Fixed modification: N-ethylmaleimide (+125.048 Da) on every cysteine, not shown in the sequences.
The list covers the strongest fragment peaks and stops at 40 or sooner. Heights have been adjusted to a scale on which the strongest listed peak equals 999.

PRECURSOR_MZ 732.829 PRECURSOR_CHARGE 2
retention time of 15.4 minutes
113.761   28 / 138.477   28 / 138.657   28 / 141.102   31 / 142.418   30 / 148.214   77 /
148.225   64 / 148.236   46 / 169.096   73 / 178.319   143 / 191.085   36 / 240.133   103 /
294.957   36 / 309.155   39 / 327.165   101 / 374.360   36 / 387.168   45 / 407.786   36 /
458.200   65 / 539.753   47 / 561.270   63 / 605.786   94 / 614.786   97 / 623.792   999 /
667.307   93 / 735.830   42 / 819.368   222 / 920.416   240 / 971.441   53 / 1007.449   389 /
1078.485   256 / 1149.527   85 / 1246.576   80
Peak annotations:
mz,ion
561.270,y6
819.368,y9 +SGN
920.416,y10 +T
1007.449,y11 +S
1078.485,y12 +A
1149.527,y13 +A
1246.576,y14 +P
623.792,y14²⁺
667.307,y15²⁺ +S
387.168,b4
614.786,y14-H2O²⁺
191.085,a2
141.102,int(PA-CO)
169.096,int(PA)
240.133,int(PAA)
327.165,int(SPAA)
What it could be:
#1 MSPAASTSGNGANGSR [secure, 99%]
PTMs: none
Calculated mass: 1463.6423 Da
Explained intensity: 77%
Bonds covered: 8 of 15
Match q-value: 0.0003
Stretches of unproven order: S8-N10, G11-R16

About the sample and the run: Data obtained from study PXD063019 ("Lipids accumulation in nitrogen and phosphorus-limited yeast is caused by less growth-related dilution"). The study's record names Yarrowia lipolytica and Rhodotorula toruloides. Proteolysis was carried out with trypsin. The peptide ions were fragmented by HCD.